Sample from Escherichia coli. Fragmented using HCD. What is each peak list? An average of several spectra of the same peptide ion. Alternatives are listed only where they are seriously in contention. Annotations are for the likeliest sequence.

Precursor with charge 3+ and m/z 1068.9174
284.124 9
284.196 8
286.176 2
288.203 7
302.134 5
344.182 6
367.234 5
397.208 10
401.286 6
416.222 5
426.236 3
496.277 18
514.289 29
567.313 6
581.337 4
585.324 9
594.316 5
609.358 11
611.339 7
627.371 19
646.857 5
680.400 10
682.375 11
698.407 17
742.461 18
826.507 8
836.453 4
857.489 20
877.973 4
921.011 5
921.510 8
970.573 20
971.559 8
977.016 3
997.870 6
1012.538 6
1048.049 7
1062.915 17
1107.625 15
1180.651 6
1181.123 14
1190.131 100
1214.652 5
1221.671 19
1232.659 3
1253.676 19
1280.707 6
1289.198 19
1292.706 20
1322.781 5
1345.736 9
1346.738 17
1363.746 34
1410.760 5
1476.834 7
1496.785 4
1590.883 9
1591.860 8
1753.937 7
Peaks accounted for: {"288.203": "y2", "401.286": "y3", "742.461": "y6", "857.489": "y7", "970.573": "y8", "1107.625": "y9", "1221.671": "y10", "611.339": "y10(2+)", "1292.706": "y11", "646.857": "y11(2+)", "1363.746": "y12", "682.375": "y12(2+)", "1476.834": "y13", "1591.860": "y14", "877.973": "y15(2+)", "1190.131": "y22(2+)", "1410.760": "y26(2+)", "1496.785": "y28(2+)", "284.196": "b3", "514.289": "b5", "627.371": "b6", "698.407": "b7", "826.507": "b8", "1322.781": "b14", "921.510": "b18(2+)", "1345.736": "y12-18", "1346.738": "y12-17", "1181.123": "y22-18(2+)", "367.234": "b4-18", "496.277": "b5-18", "609.358": "b6-18", "680.400": "b7-18", "1062.915": "prec-18(3+)", "284.124": "internal ATE-18", "286.176": "internal LAT", "302.134": "internal ATE", "344.182": "internal TEI", "426.236": "internal PSVAA"}
Best hit: VLATEIAKPSVAAAQYN(deam)IAANHIDNVQIIR
Probability: 98%
Lower-ranked matches: none
Modified residues: deamidation on N17
Theoretical neutral mass: 3203.7303 Da
Protein match: tRNA/tmRNA (uracil-C(5))-methyltransferase (trmA, P23003)
Protein's organism: Escherichia coli
Residues the ladder does not order: V1-L2, P9-A14, N25-Q27, I29-R30